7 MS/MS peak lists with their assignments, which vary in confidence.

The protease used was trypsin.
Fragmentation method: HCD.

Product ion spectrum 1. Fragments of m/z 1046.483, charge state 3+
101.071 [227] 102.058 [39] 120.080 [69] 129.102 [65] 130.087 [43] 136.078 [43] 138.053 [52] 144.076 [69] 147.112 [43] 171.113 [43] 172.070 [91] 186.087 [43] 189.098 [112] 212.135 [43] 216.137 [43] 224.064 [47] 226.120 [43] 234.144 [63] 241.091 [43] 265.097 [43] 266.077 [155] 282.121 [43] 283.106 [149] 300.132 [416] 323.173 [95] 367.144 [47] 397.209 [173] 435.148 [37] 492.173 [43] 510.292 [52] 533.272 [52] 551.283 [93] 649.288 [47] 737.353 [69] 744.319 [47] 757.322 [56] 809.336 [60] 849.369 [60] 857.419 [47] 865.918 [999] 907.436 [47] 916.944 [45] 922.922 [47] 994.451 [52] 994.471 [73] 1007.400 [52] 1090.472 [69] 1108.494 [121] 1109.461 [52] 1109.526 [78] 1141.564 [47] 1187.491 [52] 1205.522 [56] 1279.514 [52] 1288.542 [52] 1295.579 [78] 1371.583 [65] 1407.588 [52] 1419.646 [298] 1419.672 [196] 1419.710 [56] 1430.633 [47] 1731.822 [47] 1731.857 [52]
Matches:
1) NGQPESEDKYGTTPPQLDADSSYFLYSK, probability 0.90
Elemental formula: C138H201N33O51 | Intensity explained: 65% | Order not fixed by the main ion series: N1-G2, P4-G11, P14-L17, D18-A19, S21-F24
Interpreted peaks: immonium Q at 101.071, immonium F at 120.080, y1-H2O at 129.102, y1-NH3 at 130.087, immonium Y at 136.078, a2 at 144.076, y1 at 147.112, b2 at 172.070, internal-GQ at 186.087, y2-H2O at 216.137, internal-QP at 226.120, y2 at 234.144, b3-H2O at 282.121, b3-NH3 at 283.106, b3 at 300.132, internal-PPQ at 323.173, y3 at 397.209, y4 at 510.292, internal-PPQLD at 551.283, b14-NH3²⁺ at 744.319, y15-NH3²⁺ at 857.419, y15²⁺ at 865.918, y16-H2O²⁺ at 907.436, y8 at 994.471, y9 at 1109.526, b11-H2O at 1187.491, b11 at 1205.522, b12-H2O at 1288.542, y11 at 1295.579, b13 at 1407.588, y25²⁺ at 1419.646

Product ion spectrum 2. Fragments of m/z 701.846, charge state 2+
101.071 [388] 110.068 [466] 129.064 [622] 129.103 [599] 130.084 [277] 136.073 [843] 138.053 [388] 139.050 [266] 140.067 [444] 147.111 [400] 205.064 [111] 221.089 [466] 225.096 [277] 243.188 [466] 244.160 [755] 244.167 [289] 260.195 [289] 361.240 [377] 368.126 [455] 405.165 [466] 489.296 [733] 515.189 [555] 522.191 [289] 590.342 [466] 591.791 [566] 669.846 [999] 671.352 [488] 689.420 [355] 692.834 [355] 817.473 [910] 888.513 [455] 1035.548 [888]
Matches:
1) YGM[+15.9949]M[+15.9949]AQVTQTLK, probability 0.99
Elemental formula: C59H99N15O20S2 | Intensity explained: 57% | Order not fixed by the main ion series: Y1-G2
Interpreted peaks: immonium Q at 101.071, y1-H2O at 129.103, y1-NH3 at 130.084, immonium Y at 136.073, y1 at 147.111, internal-GM[+15.9949] at 205.064, b2 at 221.089, y2 at 260.195, y3 at 361.240, b3 at 368.126, y4 at 489.296, y5 at 590.342, y10²⁺ at 591.791, y6 at 689.420, parent-H2O²⁺ at 692.834, y7 at 817.473, y8 at 888.513, y9 at 1035.548

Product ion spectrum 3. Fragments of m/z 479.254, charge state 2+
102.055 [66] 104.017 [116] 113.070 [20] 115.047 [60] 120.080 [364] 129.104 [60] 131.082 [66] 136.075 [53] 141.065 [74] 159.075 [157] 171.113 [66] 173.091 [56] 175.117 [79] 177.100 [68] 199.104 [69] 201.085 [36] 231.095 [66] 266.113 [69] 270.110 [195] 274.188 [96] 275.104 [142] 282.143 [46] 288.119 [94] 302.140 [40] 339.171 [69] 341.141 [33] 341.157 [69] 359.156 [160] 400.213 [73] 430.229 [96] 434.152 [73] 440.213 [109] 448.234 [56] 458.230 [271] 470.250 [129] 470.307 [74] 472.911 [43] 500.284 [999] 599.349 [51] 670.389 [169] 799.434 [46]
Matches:
1) GTEAVPEVR, probability 0.99
Elemental formula: C40H68N12O15 | Intensity explained: 66% | Order not fixed by the main ion series: G1-T2, P6-E7
Interpreted peaks: immonium E at 102.055, a2 at 131.082, b2-H2O at 141.065, b2 at 159.075, internal-AV at 171.113, y1 at 175.117, internal-TE at 231.095, b3-H2O at 270.110, y2 at 274.188, b3 at 288.119, b4-H2O at 341.141, b4 at 359.156, y7²⁺ at 400.213, a5 at 430.229, b5-H2O at 440.213, b5 at 458.230, parent-H2O²⁺ at 470.250, y4 at 500.284, y5 at 599.349, y6 at 670.389, y7 at 799.434

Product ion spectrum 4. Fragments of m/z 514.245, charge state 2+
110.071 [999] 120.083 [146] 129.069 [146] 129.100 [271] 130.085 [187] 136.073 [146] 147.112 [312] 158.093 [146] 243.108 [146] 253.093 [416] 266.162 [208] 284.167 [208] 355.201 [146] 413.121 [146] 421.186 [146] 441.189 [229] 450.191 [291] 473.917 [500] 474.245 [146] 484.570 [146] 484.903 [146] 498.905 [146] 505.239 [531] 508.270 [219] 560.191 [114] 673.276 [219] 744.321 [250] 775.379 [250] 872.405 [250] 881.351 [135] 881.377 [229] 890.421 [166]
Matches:
1) HDC[+57.0215]FLAHK, probability 0.99
Elemental formula: C45H66N14O12S | Intensity explained: 63% | Order not fixed by the main ion series: none
Interpreted peaks: immonium H at 110.071, immonium F at 120.083, y1-NH3 at 130.085, y1 at 147.112, b2 at 253.093, y2-H2O at 266.162, y2 at 284.167, b3 at 413.121, b7²⁺ at 441.189, parent-H2O²⁺ at 505.239, b4 at 560.191, b5 at 673.276, b6 at 744.321, y6 at 775.379, y7-H2O at 872.405, b7 at 881.377, y7 at 890.421

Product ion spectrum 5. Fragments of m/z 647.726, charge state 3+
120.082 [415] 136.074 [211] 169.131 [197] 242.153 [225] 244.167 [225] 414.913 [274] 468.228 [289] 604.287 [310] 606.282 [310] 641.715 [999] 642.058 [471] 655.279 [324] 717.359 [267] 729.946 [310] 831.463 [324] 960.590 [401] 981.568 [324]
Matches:
1) QILQSINIAILSQKFPK, probability 0.90
Elemental formula: C90H153N23O24 | Intensity explained: 57% | Order not fixed by the main ion series: Q1-I2, L3-Q4, S5-A9, I10-F15, P16-K17
Interpreted peaks: immonium F at 120.082, b2 at 242.153, y2 at 244.167, parent-H2O³⁺ at 641.715, parent-NH3³⁺ at 642.058, y13²⁺ at 729.946, y8 at 960.590, b9 at 981.568

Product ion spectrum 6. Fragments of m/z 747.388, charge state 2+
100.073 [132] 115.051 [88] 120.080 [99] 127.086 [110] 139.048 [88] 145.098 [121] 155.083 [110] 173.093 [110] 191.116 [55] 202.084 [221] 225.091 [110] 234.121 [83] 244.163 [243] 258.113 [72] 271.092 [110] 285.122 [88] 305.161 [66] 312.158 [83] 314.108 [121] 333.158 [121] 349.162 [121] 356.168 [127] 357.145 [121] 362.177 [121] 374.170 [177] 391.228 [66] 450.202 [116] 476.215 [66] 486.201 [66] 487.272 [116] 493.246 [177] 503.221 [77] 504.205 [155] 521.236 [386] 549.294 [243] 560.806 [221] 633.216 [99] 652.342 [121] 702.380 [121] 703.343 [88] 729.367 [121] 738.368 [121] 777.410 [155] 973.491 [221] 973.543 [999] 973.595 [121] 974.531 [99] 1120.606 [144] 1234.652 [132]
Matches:
1) ATSNFPVDLSAFPK, probability 0.99
Elemental formula: C69H104N16O21 | Intensity explained: 62% | Order not fixed by the main ion series: A1-T2, P6-V7, D8-L9, S10-A11, P13-K14
Interpreted peaks: immonium F at 120.080, a2 at 145.098, b2-H2O at 155.083, b2 at 173.093, internal-SN at 202.084, y2 at 244.163, internal-PVD at 312.158, b4-NH3 at 357.145, b4 at 374.170, y3 at 391.228, internal-TSNF at 450.202, y9²⁺ at 487.272, b5-H2O at 503.221, b5-NH3 at 504.205, b5 at 521.236, y5 at 549.294, y10²⁺ at 560.806, y12-H2O²⁺ at 652.342, y13-NH3²⁺ at 703.343, parent-H2O²⁺ at 738.368, y7 at 777.410, y9 at 973.543, y10 at 1120.606, y11 at 1234.652

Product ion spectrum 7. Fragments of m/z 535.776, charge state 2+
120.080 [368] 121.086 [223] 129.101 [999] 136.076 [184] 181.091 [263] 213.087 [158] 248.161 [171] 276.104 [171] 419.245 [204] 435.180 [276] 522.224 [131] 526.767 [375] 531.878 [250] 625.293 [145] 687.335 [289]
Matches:
1) KEDSIYSTK, probability 0.60
Interpreted peaks: y1-H2O at 129.101, immonium Y at 136.076, y2 at 248.161, parent-H2O²⁺ at 526.767